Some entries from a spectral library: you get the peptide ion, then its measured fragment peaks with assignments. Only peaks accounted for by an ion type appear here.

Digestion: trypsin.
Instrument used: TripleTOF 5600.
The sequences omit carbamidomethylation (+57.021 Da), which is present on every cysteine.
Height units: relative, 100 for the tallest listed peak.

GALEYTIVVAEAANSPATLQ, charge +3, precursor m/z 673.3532
mz:130.053 int:70 y1-NH3, mz:147.078 int:100 y1, mz:215.142 int:27 int TI, mz:242.152 int:58 b3, mz:243.134 int:38 y2-NH3, mz:260.163 int:52 y2,
mz:343.201 int:24 y3-H2O, mz:357.176 int:17 int SPAT, mz:371.196 int:61 b4, mz:511.280 int:16 y5-H2O, mz:529.299 int:84 y5, mz:616.330 int:36 y6,
mz:635.307 int:36 b6, mz:712.356 int:26 y7-H2O, mz:730.377 int:77 y7, mz:801.424 int:48 y8, mz:829.450 int:51 b8-H2O, mz:847.455 int:67 b8,
mz:872.440 int:14 y9, mz:946.519 int:41 b9, mz:1017.557 int:31 b10, mz:1146.613 int:29 b11, mz:1217.644 int:16 b12, mz:1853.936 int:14 b19-H2O
Estimated probability: 99%

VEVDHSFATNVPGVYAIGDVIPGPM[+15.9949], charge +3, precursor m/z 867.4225
mz:263.105 int:10 y2, mz:320.126 int:9 y3, mz:353.184 int:4 y4-CH4SO, mz:417.181 int:100 y4, mz:530.268 int:4 y5, mz:552.274 int:2 a5,
mz:580.273 int:2 b5, mz:600.287 int:5 b11++, mz:667.303 int:4 b6, mz:726.854 int:2 b14++, mz:808.393 int:3 b15++, mz:843.919 int:4 b16++,
mz:885.409 int:3 b8, mz:900.446 int:3 b17++, mz:968.445 int:3 b9-H2O, mz:985.520 int:10 y10, mz:986.466 int:2 b9, mz:1082.504 int:2 b10-H2O,
mz:1100.510 int:5 b10, mz:1171.572 int:2 a11, mz:1181.555 int:2 b11-H2O, mz:1199.565 int:32 b11, mz:1353.657 int:2 b13, mz:1401.687 int:3 y14,
mz:1452.722 int:2 b14, mz:1686.841 int:1 b16, mz:2071.017 int:7 b20, mz:2184.093 int:15 b21
Estimated probability: 90%

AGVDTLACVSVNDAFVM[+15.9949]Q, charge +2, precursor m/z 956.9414
mz:120.082 int:4 immonium F, mz:147.076 int:10 y1, mz:276.102 int:5 y2-H2O, mz:294.113 int:86 y2, mz:373.170 int:5 int GVDT, mz:393.184 int:23 y3,
mz:540.247 int:15 y4, mz:557.297 int:10 b6, mz:610.310 int:8 b7-H2O, mz:628.327 int:25 b7, mz:788.351 int:15 b8, mz:840.362 int:28 y7,
mz:887.428 int:100 b9, mz:921.408 int:13 y8-H2O, mz:939.416 int:59 y8, mz:948.441 int:12 p-NH3++, mz:974.451 int:12 b10, mz:1026.448 int:80 y9,
mz:1055.521 int:22 b11-H2O, mz:1073.539 int:16 b11, mz:1125.542 int:8 y10, mz:1187.573 int:5 b12, mz:1285.555 int:17 y11, mz:1302.580 int:9 b13,
mz:1373.635 int:18 b14, mz:1502.696 int:11 b15-H2O, mz:1520.689 int:16 b15, mz:1601.732 int:6 b16-H2O, mz:1619.747 int:34 b16, mz:1766.798 int:7 b17
Estimated probability: 99%

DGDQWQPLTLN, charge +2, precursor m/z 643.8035
mz:133.060 int:21 y1, mz:187.144 int:14 int LT-CO, mz:215.136 int:18 int LT, mz:244.092 int:11 int DQ, mz:246.144 int:18 y2, mz:270.072 int:11 b3-H2O,
mz:288.084 int:25 b3, mz:312.189 int:32 int PLT, mz:398.133 int:14 b4-H2O, mz:399.119 int:14 b4-NH3, mz:416.136 int:11 b4, mz:557.325 int:100 y5,
mz:585.192 int:14 b5-NH3, mz:602.223 int:43 b5, mz:712.270 int:11 b6-H2O, mz:713.263 int:25 b6-NH3, mz:730.274 int:52 b6, mz:1154.559 int:8 b10
Estimated probability: 99%

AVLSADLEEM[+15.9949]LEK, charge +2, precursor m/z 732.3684
mz:143.117 int:20 a2, mz:147.114 int:11 y1, mz:171.111 int:17 b2, mz:284.199 int:15 b3, mz:353.220 int:9 b4-H2O, mz:371.230 int:17 b4,
mz:389.234 int:14 y3, mz:424.250 int:8 b5-H2O, mz:536.284 int:17 y4, mz:557.292 int:9 b6, mz:647.325 int:15 y11++, mz:665.325 int:19 y5,
mz:670.376 int:11 b7, mz:723.352 int:14 p-H2O++, mz:776.355 int:6 y6-H2O, mz:794.368 int:26 y6, mz:907.441 int:35 y7, mz:1022.481 int:58 y8,
mz:1093.515 int:56 y9, mz:1162.522 int:9 y10-H2O, mz:1180.544 int:100 y10, mz:1293.622 int:43 y11
Estimated probability: 99%